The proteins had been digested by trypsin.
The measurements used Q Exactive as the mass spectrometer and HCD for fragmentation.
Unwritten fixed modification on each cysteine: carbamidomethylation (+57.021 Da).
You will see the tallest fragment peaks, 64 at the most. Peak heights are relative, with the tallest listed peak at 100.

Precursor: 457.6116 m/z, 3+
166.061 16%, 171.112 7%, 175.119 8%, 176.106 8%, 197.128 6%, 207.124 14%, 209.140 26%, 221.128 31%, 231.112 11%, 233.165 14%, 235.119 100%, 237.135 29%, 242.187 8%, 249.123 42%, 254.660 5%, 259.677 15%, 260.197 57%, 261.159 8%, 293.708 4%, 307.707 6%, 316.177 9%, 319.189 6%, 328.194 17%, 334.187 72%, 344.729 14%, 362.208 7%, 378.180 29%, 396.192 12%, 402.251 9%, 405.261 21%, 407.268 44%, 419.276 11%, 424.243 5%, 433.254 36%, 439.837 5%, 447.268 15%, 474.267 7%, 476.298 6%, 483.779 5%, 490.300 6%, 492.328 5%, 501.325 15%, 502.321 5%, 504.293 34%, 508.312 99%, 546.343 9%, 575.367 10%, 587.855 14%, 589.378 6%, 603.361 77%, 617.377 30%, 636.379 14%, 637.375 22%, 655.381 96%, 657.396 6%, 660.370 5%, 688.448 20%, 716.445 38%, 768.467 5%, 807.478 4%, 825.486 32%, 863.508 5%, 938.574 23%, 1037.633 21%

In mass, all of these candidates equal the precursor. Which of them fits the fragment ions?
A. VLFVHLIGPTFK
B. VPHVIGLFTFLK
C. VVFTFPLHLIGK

Best fit: B
Matched ions (b and y): 1 for A, 19 for B and 2 for C.

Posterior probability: 0.99
Peaks accounted for: 171.112 (int IG), 197.128 (b2), 207.124 (int PH-28), 209.140 (int HV-28), 221.128 (int FT-28), 231.112 (int FT-18), 233.165 (int LF-28), 235.119 (int PH), 237.135 (int HV), 242.187 (y2-18), 249.123 (int FT), 254.660 (y4(2+)), 260.197 (y2), 261.159 (int LF), 316.177 (b3-18), 319.189 (y5-18(2+)), 328.194 (y5(2+)), 334.187 (b3), 362.208 (int LFT), 378.180 (int FTF-18), 396.192 (int FTF), 405.261 (a4), 407.268 (y3), 433.254 (b4), 447.268 (int PHVI), 490.300 (y4-18), 504.293 (int PHVIG), 508.312 (y4), 546.343 (b5), 575.367 (a6), 587.855 (y10(2+)), 603.361 (b6), 617.377 (int PHVIGL), 636.379 (y11(2+)), 637.375 (y5-18), 655.381 (y5), 688.448 (a7), 716.445 (b7), 768.467 (y6), 807.478 (y7-18), 825.486 (y7), 863.508 (b8), 938.574 (y8), 1037.633 (y9)